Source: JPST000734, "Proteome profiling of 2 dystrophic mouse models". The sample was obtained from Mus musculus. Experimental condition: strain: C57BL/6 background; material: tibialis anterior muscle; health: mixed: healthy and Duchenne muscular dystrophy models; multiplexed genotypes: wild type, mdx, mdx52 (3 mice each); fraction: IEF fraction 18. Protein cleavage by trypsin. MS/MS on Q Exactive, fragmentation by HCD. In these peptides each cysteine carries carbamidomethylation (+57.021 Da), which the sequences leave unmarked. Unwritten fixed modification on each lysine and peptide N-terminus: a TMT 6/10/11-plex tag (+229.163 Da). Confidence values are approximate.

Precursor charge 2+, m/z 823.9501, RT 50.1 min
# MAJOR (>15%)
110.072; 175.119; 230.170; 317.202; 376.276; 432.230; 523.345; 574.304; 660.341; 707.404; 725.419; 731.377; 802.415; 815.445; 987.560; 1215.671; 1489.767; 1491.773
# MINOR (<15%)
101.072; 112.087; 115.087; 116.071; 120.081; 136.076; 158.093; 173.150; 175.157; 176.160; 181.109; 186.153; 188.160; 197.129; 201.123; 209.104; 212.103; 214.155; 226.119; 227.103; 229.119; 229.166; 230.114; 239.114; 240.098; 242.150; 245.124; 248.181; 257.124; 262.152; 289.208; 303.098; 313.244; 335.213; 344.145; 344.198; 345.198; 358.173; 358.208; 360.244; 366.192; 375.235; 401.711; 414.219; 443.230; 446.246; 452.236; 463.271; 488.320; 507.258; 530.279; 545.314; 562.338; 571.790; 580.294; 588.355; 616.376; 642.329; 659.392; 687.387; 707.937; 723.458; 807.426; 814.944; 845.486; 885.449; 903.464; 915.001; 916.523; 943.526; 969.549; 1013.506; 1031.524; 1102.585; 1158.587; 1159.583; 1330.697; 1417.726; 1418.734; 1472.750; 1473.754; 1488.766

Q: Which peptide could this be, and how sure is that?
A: {"SDLDAATQQLLSR": "very high"}

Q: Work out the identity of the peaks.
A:
101.072  Imm-Q
112.087  Imm-R-NH3
158.093  y1-NH3
175.119  y1
201.123  int LS
212.103  int TQ-H2O
214.155  int QL-CO
229.119  int DL
230.114  int TQ
230.170  cleaved tag
242.150  int QL
245.124  y2-NH3
257.124  int QQ
262.152  y2
289.208  a1
317.202  b1
344.145  int DLD
358.173  int TQQ
358.208  y3-NH3
375.235  y3
414.219  b2-H2O
432.230  b2
488.320  y4
545.314  b3
616.376  y5
642.329  b4-H2O
660.341  b4
731.377  b5
802.415  b6
814.944  precursor-H2O++
845.486  y7
885.449  b7-H2O
903.464  b7
916.523  y8
969.549  y9-H2O
987.560  y9
1013.506  b8-H2O
1031.524  b8
1102.585  y10
1159.583  b9
1215.671  y11
1330.697  y12

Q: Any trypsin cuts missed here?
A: No missed cleavages.

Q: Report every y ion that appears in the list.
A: y1, y2, y3, y4, y5, y7, y8, y9, y10, y11 and y12.